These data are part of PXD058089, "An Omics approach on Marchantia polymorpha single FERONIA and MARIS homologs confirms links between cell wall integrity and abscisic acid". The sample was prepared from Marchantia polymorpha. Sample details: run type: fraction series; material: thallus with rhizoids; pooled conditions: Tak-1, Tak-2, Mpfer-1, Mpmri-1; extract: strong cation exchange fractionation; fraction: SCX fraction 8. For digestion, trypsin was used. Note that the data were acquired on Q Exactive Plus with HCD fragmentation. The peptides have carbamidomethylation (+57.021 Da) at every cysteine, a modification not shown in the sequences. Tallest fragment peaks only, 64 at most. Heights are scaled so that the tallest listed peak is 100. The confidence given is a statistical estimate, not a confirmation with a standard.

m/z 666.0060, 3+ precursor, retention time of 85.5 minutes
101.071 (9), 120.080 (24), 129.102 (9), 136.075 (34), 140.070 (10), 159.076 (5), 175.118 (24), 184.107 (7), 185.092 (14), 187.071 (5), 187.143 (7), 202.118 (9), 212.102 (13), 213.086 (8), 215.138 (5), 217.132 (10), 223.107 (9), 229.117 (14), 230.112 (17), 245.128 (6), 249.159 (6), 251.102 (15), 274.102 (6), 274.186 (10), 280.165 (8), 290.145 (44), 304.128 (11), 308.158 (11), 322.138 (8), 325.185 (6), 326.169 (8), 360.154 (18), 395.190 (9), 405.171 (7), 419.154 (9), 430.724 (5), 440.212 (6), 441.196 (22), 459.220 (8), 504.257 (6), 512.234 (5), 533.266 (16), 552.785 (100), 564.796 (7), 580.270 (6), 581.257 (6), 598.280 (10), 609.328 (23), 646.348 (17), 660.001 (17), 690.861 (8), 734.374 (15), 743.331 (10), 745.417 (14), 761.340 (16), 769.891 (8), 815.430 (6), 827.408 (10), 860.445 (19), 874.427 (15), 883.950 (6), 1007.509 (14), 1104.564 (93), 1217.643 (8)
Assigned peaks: 175.12: y1, 290.15: y2, 405.17: y3, 533.27: y4, 646.35: y5, 745.42: y6, 860.45: y7, 430.72: y7++, 1007.51: y8, 504.26: y8++, 1104.56: y9, 552.79: y9++, 1217.64: y10, 609.33: y10++, 690.86: y11++, 734.37: y12++, 769.89: y13++, 827.41: y14++, 883.95: y15++, 230.11: b2, 212.10: b2-H2O, 213.09: b2-NH3, 325.19: b3-H2O, 326.17: b3-NH3, 440.21: b4-H2O, 441.20: b4-NH3, 512.23: b5-NH3, 598.28: b6-H2O, 761.34: b7-H2O, 874.43: b8-H2O, 101.07: a1, 202.12: a2, 660.00: precursor-H2O+++, 159.08: internal AS, 187.07: internal DA, 187.14: internal TL-CO, 215.14: internal TL, 217.13: internal PF-CO, 223.11: internal SY-CO, 229.12: internal LD, 245.13: internal PF, 251.10: internal SY, 274.10: internal DAS, 304.13: internal ASY-H2O, 322.14: internal ASY, 360.15: internal PFD, 459.22: internal PFDV, 120.08: F immonium, 136.08: Y immonium
Assignment: QTLDASYLPFDVIKDDR
Confidence in the match: very high, 99%
PTMs: none
Calculated monoisotopic mass: 1994.9949 Da
Error: +0.6 ppm
Backbone bonds with an ion: 15 of 16
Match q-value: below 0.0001
Precursor neutral mass: 1994.996 Da
Stretches of unproven order: Q1-T2